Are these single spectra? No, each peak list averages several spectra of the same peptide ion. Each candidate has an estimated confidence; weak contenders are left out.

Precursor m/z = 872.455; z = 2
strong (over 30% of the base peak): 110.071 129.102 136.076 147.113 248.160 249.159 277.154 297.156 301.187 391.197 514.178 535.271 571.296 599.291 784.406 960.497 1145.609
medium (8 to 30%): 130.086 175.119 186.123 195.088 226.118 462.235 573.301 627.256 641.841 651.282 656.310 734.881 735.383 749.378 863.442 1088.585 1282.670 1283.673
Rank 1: YINAHGKPQSISAETK
Certainty: near certain, 99%
Calculated mass: 1742.8951 Da; Explained intensity: 82%; Species: Escherichia coli
Explained peaks:
ion	m/z
y1	147.113
y2	248.160
y5	535.271
y7	735.383
y8	863.442
y9	960.497
y10	1088.585
y11	1145.609
y11^2	573.301
y12	1282.670
y12^2	641.841
b2	277.154
b3	391.197
b4	462.235
b5	599.291
b6	656.310
b7	784.406
y1-H2O	129.102
y1-NH3	130.086
a2	249.159
a5	571.296
int(GK)	186.123
int(HG)	195.088
int(PQ)	226.118
imm. H	110.071
imm. Y	136.076
y12 13C	1283.673

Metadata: The biological source of the sample is Escherichia coli. MS2 fragmentation method: HCD.